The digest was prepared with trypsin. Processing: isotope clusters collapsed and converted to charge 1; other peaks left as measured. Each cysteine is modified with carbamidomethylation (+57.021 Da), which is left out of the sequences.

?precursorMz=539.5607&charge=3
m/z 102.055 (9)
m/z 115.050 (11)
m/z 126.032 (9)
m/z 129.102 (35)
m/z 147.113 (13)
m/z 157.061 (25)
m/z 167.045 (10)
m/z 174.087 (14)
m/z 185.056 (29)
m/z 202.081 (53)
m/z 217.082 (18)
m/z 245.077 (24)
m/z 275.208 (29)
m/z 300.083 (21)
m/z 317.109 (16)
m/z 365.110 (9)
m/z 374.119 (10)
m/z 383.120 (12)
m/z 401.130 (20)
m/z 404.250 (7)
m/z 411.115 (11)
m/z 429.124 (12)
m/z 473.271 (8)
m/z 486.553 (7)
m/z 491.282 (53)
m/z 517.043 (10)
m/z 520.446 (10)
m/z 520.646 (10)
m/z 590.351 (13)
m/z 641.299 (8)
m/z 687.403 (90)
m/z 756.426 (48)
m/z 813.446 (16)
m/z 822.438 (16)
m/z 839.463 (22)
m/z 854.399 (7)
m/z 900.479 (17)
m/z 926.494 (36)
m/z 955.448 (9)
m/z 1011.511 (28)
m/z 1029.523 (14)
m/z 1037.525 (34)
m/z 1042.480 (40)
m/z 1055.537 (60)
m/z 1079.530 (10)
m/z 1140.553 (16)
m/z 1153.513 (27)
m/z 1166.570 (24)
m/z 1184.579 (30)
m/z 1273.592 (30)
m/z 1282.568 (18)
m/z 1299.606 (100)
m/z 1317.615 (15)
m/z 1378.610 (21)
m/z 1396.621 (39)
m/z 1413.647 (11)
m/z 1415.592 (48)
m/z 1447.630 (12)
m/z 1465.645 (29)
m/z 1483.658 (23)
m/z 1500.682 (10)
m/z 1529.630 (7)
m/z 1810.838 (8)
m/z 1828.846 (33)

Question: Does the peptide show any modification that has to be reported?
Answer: Yes, report phosphorylation on S8.

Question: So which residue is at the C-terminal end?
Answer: The residue is lysine (K).

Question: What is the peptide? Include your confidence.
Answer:
#1 SNDEESTS[Phospho]PVSEKK (0.99)

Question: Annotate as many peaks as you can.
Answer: 102.06 = E immonium, 129.10 = y1-H2O, 147.11 = y1, 174.09 = a2, 185.06 = b2-NH3, 202.08 = b2, 275.21 = y2, 300.08 = b3-NH3, 317.11 = b3, 374.12 = internal DEE, 404.25 = y3, 429.12 = b4-NH3, 473.27 = y4-H2O, 491.28 = y4, 590.35 = y5, 687.40 = y6, 756.43 = y7-H3PO4, 854.40 = y7, 955.45 = y8, 1042.48 = y9, 1153.51 = y10-H2O, 1317.62 = y12-H3PO4, 1415.59 = y12, 1529.63 = y13

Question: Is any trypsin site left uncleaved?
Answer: 1 in total, after K13.

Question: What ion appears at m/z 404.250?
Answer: m/z 404.250 is y3: the last 3 residues (EKK), charge 1+.

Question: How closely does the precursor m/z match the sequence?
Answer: The error is -0.7 ppm, given a calculated m/z of 539.5611.